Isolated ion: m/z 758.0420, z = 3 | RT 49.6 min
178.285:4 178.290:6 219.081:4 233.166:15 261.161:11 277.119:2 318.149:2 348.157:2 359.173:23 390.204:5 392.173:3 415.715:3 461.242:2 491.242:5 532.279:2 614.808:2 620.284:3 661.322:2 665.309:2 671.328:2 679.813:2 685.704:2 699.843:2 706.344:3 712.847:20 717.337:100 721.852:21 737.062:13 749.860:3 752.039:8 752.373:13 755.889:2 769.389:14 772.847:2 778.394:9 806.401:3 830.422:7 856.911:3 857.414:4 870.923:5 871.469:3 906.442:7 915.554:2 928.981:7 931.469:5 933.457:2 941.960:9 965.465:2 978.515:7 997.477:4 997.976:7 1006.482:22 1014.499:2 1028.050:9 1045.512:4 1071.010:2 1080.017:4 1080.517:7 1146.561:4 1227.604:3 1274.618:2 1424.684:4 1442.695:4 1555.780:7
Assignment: IFEAAELSHQTNTLPEVC(+57.02)GR
Confidence: 99%
Molecular formula: C97H154N28O33S
Calculated monoisotopic mass: 2271.0954 Da
Error: +3.9 ppm
Cleavages seen: 17 of 19
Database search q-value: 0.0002
Species: Escherichia coli
Precursor neutral mass: 2271.104 Da
Stretches of unproven order: C18-R20
Fragment matches:
178.285 4 ?
178.290 6 ?
219.081 4 ?
233.166 15 a2
261.161 11 b2
277.119 2 int. FE
318.149 2 ?
348.157 2 int. FEA
359.173 23 y6^2+
390.204 5 b3
392.173 3 y3
415.715 3 y7^2+
461.242 2 b4
491.242 5 y4
532.279 2 b5
614.808 2 ?
620.284 3 y5
661.322 2 b6
665.309 2 ?
671.328 2 b12^2+
679.813 2 ?
685.704 2 ?
699.843 2 ?
706.344 3 y12^2+
712.847 20 b13-H2O^2+
717.337 100 y6
721.852 21 b13^2+
737.062 13 ?
749.860 3 y13^2+
752.039 8 prec-H2O^3+
752.373 13 prec-NH3^3+
755.889 2 ?
769.389 14 b14-H2O^2+
772.847 2 ?
778.394 9 b14^2+
806.401 3 y14^2+
830.422 7 y7
856.911 3 ?
857.414 4 ?
870.923 5 y15^2+
871.469 3 ?
906.442 7 y16^2+
915.554 2 ?
928.981 7 ?
931.469 5 y8
933.457 2 ?
941.960 9 y17^2+
965.465 2 ?
978.515 7 ?
997.477 4 y18-H2O^2+
997.976 7 y18-NH3^2+
1006.482 22 y18^2+
1014.499 2 ?
1028.050 9 ?
1045.512 4 y9
1071.010 2 y19-H2O^2+
1080.017 4 y19^2+
1080.517 7 y19^2+ isotope
1146.561 4 y10
1227.604 3 b11
1274.618 2 y11
1424.684 4 b13-H2O
1442.695 4 b13
1555.780 7 b14

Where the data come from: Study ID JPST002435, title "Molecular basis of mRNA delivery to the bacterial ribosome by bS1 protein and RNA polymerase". The sample is from Escherichia coli. Conditions of this sample: fraction: peptide SEC fraction 8. Enzyme: trypsin. These are HCD spectra acquired on Orbitrap Fusion Lumos.